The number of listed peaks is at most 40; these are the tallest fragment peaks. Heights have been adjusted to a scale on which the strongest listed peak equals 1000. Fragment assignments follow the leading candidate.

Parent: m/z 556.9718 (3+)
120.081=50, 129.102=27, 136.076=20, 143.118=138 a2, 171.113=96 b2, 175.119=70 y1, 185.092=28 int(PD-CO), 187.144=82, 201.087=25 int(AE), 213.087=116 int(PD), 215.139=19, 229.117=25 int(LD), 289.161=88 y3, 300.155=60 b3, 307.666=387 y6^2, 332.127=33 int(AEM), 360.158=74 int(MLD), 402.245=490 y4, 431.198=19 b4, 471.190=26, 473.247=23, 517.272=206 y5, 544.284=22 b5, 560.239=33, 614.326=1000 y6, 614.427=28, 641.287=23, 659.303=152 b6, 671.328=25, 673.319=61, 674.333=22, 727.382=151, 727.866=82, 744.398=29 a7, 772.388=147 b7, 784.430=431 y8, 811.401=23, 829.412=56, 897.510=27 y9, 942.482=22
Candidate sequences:
  VAEMLDLIGLPDLGGR: confident
Elemental formula: C73H125N19O23S | Theoretical neutral mass: 1667.8916 Da | Precursor mass error: +1.2 ppm | Cleavages seen: 12 of 15 | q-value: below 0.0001 | Species: Paracoccus denitrificans | Measured neutral mass: 1667.894 Da

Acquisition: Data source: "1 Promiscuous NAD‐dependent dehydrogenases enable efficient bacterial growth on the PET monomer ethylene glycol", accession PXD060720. Sample source (organism): Paracoccus denitrificans SD1. Conditions of this sample: material: cells. Digestion of the proteins employed trypsin. Acquired on Orbitrap Exploris 480 with HCD.